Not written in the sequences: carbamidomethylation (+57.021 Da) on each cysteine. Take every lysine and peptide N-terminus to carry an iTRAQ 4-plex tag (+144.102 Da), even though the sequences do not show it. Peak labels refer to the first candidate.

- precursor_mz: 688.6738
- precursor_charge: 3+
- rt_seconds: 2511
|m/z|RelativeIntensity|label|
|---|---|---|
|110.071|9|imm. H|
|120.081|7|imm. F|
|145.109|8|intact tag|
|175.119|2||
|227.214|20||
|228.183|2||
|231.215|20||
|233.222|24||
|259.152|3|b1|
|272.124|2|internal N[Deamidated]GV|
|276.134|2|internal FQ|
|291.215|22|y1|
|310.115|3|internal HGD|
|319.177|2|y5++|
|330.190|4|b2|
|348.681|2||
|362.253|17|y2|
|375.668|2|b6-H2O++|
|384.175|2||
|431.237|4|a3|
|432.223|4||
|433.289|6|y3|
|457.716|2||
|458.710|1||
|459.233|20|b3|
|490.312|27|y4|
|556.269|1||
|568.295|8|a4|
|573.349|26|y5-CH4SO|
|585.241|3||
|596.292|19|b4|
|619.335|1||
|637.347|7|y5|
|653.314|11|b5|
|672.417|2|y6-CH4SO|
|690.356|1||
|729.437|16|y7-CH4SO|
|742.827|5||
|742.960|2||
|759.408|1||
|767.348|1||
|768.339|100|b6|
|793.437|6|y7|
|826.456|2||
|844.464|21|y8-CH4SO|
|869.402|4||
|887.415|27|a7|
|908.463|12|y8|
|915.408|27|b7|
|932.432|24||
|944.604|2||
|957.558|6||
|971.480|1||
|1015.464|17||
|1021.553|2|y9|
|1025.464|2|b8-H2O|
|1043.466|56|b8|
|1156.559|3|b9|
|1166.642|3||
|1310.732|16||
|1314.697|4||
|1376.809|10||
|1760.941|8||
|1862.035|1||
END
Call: NAEHGDFQIN[Deamidated]GVM[Oxidation]GAAK (0.99)
Modified residues: deamidation on N10 and oxidation on M13
Formula: C82[13C]6H138N24[15N]2O29S
Error: +0.5 ppm
Protein match: Arginine--tRNA ligase (argS, Q5F835)
Residues: 32-48
Protein's organism: Neisseria gonorrhoeae
Residues the ladder does not order: G11-V12

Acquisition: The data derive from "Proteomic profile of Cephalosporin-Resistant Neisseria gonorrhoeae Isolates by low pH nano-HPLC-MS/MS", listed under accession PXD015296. The sample originates from Neisseria gonorrhoeae. Digest: trypsin. The instrument in this experiment was Q Exactive.